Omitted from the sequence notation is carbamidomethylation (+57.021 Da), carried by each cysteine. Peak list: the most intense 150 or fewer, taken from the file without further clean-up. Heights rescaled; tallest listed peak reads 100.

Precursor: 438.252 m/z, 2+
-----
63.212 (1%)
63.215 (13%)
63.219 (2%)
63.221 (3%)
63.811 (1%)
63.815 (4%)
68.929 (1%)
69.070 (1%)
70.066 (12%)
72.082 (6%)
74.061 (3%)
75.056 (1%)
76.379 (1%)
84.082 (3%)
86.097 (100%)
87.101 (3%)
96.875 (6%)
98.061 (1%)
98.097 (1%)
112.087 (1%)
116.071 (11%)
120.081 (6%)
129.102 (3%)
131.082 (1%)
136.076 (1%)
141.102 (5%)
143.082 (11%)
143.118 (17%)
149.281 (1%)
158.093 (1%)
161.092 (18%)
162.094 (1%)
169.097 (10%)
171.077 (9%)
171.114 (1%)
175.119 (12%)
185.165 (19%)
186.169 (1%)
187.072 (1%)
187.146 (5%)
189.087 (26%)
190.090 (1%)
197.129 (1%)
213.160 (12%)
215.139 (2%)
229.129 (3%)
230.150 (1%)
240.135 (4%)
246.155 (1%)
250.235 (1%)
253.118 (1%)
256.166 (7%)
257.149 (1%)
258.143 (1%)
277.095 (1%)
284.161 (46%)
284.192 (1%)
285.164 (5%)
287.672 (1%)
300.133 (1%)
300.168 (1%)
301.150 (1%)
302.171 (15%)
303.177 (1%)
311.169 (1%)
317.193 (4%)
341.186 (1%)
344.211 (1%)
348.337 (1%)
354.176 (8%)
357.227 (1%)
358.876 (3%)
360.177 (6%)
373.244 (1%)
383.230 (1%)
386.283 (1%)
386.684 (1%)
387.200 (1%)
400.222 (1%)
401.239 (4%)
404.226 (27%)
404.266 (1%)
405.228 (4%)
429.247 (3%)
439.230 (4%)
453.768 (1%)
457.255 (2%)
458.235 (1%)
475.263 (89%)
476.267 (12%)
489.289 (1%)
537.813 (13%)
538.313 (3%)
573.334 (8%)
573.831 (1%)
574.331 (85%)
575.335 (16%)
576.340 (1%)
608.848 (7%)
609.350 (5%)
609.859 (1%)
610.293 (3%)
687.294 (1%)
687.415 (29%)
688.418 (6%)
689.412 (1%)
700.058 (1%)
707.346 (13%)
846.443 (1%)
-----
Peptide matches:
* STIVASAAR [99%]
Mods: none | Bonds covered: 7 of 8 | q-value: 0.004
Identified fragments: 72.082 immonium V | 74.061 immonium T | 86.097 immonium L/I | 87.101 immonium L/I isotope | 112.087 immonium R-17 | 143.082 int AA | 143.118 int VA-28 | 158.093 y1-17 | 161.092 a2 | 162.094 a2 isotope | 171.077 b2-18 | 171.114 int VA | 175.119 y1 | 185.165 int IV-28 | 186.169 int IV-28 isotope | 187.146 int TI-28 | 189.087 b2 | 190.090 b2 isotope | 197.129 int TI-18 | 213.160 int IV | 215.139 int TI | 229.129 y2-17 | 240.135 int VAS-18 | 246.155 y2 | 258.143 int VAS | 284.161 b3-18 | 285.164 b3-18 isotope | 287.672 y6^2+ | 300.168 y3-17 | 301.150 int ASAA | 302.171 b3 | 303.177 b3 isotope | 317.193 y3 | 344.211 y7^2+ | 373.244 a4 | 383.230 b4-18 | 387.200 y4-17 | 401.239 b4 | 404.226 y4 | 405.228 y4 isotope | 429.247 precursor-18^2+ | 457.255 y5-18 | 458.235 y5-17 | 475.263 y5 | 476.267 y5 isotope | 574.331 y6 | 575.335 y6 isotope | 576.340 y6 2nd isotope | 687.415 y7 | 688.418 y7 isotope

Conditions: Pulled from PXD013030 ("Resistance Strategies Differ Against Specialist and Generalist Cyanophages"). Sample conditions: organism: Synechococcus; treatment: cyanophage infection. enzyme=trypsin. MS2 spectra: HCD, acquired on Q Exactive.